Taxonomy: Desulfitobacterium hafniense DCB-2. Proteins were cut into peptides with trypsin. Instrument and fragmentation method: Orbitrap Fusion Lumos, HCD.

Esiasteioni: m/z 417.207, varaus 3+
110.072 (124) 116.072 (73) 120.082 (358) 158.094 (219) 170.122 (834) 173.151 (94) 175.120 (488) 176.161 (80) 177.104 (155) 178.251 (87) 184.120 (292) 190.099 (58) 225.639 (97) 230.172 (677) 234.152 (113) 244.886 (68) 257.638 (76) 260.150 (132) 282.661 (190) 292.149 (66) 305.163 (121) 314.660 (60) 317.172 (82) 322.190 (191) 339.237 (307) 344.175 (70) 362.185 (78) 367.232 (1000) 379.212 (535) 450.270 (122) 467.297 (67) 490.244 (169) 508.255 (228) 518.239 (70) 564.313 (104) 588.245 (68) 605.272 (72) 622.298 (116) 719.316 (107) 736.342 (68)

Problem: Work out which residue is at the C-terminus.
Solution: Arginine (R)

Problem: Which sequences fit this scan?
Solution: [TMT6plex]-HM[Oxidation]NNEGFR (99%)

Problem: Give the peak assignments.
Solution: y1 (175.120), y2 (322.190), y3 (379.212), y4 (508.255), y5 (622.298), y6 (736.342), b1 (367.232), b1++ (184.120), b2++ (257.638), b3++ (314.660), y1-NH3 (158.094), y2-NH3 (305.163), y3-NH3 (362.185), y4-H2O (490.244), y5-NH3 (605.272), y6-NH3 (719.316), b2-CH4SO (450.270), b3-CH4SO (564.313), a1 (339.237), imm H (110.072), imm F (120.082), cleaved tag (230.172)

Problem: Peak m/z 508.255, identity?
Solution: That's y4 at m/z 508.255, in other words the last 4 residues (EGFR), charge 1+.